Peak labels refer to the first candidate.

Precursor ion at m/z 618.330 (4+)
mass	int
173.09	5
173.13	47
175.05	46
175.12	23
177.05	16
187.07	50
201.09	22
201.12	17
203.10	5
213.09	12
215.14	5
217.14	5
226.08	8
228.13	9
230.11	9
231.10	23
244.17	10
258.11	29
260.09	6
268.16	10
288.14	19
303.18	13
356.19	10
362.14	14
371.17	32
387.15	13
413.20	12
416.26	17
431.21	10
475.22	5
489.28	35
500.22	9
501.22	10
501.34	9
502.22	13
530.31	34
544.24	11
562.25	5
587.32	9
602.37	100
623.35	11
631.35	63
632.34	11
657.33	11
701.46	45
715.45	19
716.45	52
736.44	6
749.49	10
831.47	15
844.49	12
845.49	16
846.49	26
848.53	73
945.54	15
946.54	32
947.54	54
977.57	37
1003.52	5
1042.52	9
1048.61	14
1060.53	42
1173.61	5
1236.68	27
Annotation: 173.13 (a2), 175.12 (y1), 201.12 (b2), 228.13 (internal LGG), 260.09 (internal GDS), 268.16 (internal LPG), 303.18 (y2), 356.19 (internal LNQ), 362.14 (internal TEM), 413.20 (b4-H2O), 416.26 (y3), 431.21 (b4), 475.22 (internal ITEM), 530.31 (y4), 544.24 (b5-H2O), 562.25 (b5), 587.32 (y11²⁺), 623.35 (internal PGILNQ), 631.35 (y5), 657.33 (b6-H2O), 831.47 (y7), 1003.52 (y9), 1042.52 (y10-H2O), 1060.53 (y10), 1173.61 (y11)
Proposed peptides:
* SITEMLPGILNQLGGDSLTNLQR | almost certain
PTMs: none
Formula: C105H180N30O36S
Intensity explained: 31%
Cleavages seen: 12 of 22
Organism: Nematostella vectensis
Observed mass: 2469.291 Da

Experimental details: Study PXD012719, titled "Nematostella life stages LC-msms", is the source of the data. Sampled organism(s): Nematostella vectensis. The digestion used trypsin. The mass spectrometer used for acquisition was Q Exactive. Fragments with a clear isotope pattern were recalculated as singly charged ions.